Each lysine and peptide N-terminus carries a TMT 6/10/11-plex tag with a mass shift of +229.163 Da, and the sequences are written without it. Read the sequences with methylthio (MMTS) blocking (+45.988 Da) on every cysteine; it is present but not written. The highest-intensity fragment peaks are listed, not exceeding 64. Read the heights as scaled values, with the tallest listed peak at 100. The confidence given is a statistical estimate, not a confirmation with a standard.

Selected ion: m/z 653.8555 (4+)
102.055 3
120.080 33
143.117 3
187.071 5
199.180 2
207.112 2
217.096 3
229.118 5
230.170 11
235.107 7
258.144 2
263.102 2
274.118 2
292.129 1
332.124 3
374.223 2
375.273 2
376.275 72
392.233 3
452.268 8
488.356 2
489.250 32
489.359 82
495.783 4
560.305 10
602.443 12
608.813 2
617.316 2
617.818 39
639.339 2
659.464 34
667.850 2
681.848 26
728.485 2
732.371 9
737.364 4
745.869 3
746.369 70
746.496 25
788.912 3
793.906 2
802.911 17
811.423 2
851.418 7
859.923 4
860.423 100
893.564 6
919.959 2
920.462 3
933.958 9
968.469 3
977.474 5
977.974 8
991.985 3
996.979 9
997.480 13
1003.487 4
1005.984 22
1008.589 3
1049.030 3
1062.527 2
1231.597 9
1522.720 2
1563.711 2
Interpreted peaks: 376.275 [y_1], 489.359 [y_2], 602.443 [y_3], 659.464 [y_4], 746.496 [y_5], 893.564 [y_6], 1008.589 [y_7], 374.223 [b_2], 489.250 [b_3], 452.268 [b_5(2+)], 495.783 [b_6(2+)], 560.305 [b_7(2+)], 617.818 [b_8(2+)], 681.848 [b_10(2+)], 746.369 [b_11(2+)], 802.911 [b_12(2+)], 860.423 [b_13(2+)], 933.958 [b_14(2+)], 977.474 [b_15(2+)], 1005.984 [b_16(2+)], 1062.527 [b_17(2+)], 728.485 [y_5-H2O], 608.813 [b_8-H2O(2+)], 737.364 [b_11-H2O(2+)], 793.906 [b_12-H2O(2+)], 851.418 [b_13-H2O(2+)], 968.469 [b_15-H2O(2+)], 996.979 [b_16-H2O(2+)], 997.480 [b_16-NH3(2+)], 187.071 [int(DA)], 207.112 [int(FS-CO)], 217.096 [int(FS-H2O)], 229.118 [int(LD)], 235.107 [int(FS)], 258.144 [int(SGL)], 263.102 [int(DF)], 274.118 [int(FSG-H2O)], 292.129 [int(FSG)], 102.055 [imm E], 120.080 [imm F], 230.170 [intact tag], 977.974 [b_15(2+) 13C]
Putative IDs:
1. SGDGKSEDAGELDFSGLLK (very strong, 99%)
Mods: only the fixed ones
Elemental formula: C105[13C]12H189N24[15N]3O39
Error: -0.8 ppm
Share of listed intensity explained: 91%
Bond coverage: 15 of 18
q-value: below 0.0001
Neutral mass: 2611.393 Da
Residues the ladder does not order: S1-G2, G4-K5, A9-G10

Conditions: Origin (species): Mus musculus. Experimental condition: strain: C57BL/6J; material: quadriceps muscle; extract: TiO2 phosphopeptide enrichment (acetyl-lysine flow-through); sex: female; mixed groups: young, aged, aged + Corylin, pooled reference. Digestion was done with trypsin. Instrument of acquisition: Orbitrap Fusion Lumos.